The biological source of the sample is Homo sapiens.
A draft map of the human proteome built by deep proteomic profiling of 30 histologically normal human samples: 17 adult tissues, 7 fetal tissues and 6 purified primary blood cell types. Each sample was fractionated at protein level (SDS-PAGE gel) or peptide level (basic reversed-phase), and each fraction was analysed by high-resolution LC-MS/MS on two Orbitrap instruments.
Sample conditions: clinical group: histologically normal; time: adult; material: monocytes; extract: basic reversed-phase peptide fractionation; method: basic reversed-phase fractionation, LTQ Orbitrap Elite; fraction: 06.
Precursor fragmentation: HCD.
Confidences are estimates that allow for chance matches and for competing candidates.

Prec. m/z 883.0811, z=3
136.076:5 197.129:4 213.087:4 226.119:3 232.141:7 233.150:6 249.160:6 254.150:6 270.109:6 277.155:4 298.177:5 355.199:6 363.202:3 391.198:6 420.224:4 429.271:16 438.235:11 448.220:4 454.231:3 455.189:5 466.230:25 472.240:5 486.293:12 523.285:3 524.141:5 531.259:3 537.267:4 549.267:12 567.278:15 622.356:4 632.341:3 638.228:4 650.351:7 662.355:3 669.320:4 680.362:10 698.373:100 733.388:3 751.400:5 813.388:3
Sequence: IYNIDTSSESPDHYLVDHTLDGR
Confidence in the match: 60%
Ions assigned: [(232.141, "y2"), (813.388, "y7"), (277.155, "b2"), (391.198, "b3"), (448.220, "y8-NH3++"), (249.160, "a2"), (363.202, "a3"), (136.076, "Imm-Y")]